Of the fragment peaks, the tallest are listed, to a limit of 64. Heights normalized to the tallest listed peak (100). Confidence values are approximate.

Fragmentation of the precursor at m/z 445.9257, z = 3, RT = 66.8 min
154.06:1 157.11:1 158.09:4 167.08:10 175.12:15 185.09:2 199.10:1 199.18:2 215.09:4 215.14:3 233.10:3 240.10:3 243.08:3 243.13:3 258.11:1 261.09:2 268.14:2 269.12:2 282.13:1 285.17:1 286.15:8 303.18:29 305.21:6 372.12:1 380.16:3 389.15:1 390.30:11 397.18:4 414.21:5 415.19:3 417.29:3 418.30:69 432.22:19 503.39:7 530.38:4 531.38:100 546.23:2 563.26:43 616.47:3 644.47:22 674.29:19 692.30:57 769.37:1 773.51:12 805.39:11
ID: [TMTpro]-LLIEMEQR (99%)
Molecular formula: C52[13C]7H103N13[15N]2O17S; Share of listed intensity explained: 92%; Cleavages seen: 7 of 7; Residues whose order the peaks leave open: none
Fragment matches: y(1) at 175.12, y(2) at 303.18, y(3) at 432.22, y(4) at 563.26, y(4)++ at 282.13, y(5) at 692.30, y(6) at 805.39, b(1) at 418.30, b(2) at 531.38, b(3) at 644.47, b(4) at 773.51, y(1)-H2O at 157.11, y(1)-NH3 at 158.09, y(2)-H2O at 285.17, y(2)-NH3 at 286.15, y(3)-H2O at 414.21, y(3)-NH3 at 415.19, y(4)-NH3 at 546.23, y(5)-H2O at 674.29, a(1) at 390.30, a(2) at 503.39, a(3) at 616.47, internal-IE-CO at 215.14, internal-EM-CO at 233.10, internal-EQ-H2O at 240.10, internal-EM-H2O at 243.08, internal-IE at 243.13, internal-EQ at 258.11, internal-EM at 261.09, internal-MEQ at 389.15, whole tag at 305.21

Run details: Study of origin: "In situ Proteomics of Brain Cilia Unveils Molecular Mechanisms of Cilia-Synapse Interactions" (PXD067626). This one is from Mus musculus. Experimental condition: extract: streptavidin-enriched biotinylated proteins; fraction: fraction 5. Digestion was done with trypsin. The peptide ions were fragmented by HCD.